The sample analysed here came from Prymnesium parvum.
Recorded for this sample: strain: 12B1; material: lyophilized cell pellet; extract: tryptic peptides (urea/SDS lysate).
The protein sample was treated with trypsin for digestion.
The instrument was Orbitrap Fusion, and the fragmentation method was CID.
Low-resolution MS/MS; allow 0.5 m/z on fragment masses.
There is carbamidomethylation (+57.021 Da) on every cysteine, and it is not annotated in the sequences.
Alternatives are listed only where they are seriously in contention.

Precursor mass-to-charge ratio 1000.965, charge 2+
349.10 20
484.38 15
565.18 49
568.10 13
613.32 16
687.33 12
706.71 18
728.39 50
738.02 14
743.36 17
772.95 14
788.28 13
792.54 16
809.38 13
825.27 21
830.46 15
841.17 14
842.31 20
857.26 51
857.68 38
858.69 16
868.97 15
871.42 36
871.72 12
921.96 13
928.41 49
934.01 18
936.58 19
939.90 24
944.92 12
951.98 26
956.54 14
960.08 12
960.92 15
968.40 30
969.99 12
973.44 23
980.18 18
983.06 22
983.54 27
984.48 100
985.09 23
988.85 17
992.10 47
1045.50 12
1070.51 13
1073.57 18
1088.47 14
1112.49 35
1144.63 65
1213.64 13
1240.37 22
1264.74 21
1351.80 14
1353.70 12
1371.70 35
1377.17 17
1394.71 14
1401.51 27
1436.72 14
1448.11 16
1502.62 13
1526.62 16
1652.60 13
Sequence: [Formyl]-LSATTQGTTLAAEYDTDSK
P(correct): 0.85
Modifications: formylation on the N-terminus; Matched intensity: 46%; Bonds covered: 9 of 18; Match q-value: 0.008; Protein: Uncharacterized protein (AB1Y20_008974, A0AB34K2I1)
Peak annotations:
349.10 20 y3
484.38 15 b5-H2O
565.18 49 y5
568.10 13 n/a
613.32 16 b6-NH3
687.33 12 b7
706.71 18 n/a
728.39 50 y6
738.02 14 n/a
743.36 17 n/a
772.95 14 n/a
788.28 13 b8
792.54 16 n/a
809.38 13 n/a
825.27 21 n/a
830.46 15 n/a
841.17 14 n/a
842.31 20 n/a
857.26 51 y7
857.68 38 n/a
858.69 16 n/a
868.97 15 n/a
871.42 36 b9-H2O
871.72 12 n/a
921.96 13 n/a
928.41 49 y8
934.01 18 n/a
936.58 19 n/a
939.90 24 n/a
944.92 12 n/a
951.98 26 n/a
956.54 14 n/a
960.08 12 n/a
960.92 15 n/a
968.40 30 n/a
969.99 12 n/a
973.44 23 n/a
980.18 18 n/a
983.06 22 n/a
983.54 27 n/a
984.48 100 b10-H2O
985.09 23 n/a
988.85 17 n/a
992.10 47 precursor-H2O++
1045.50 12 n/a
1070.51 13 n/a
1073.57 18 b11
1088.47 14 n/a
1112.49 35 y10
1144.63 65 b12
1213.64 13 y11
1240.37 22 n/a
1264.74 21 n/a
1351.80 14 n/a
1353.70 12 y13-H2O
1371.70 35 y13
1377.17 17 n/a
1394.71 14 n/a
1401.51 27 n/a
1436.72 14 b14
1448.11 16 n/a
1502.62 13 n/a
1526.62 16 n/a
1652.60 13 b16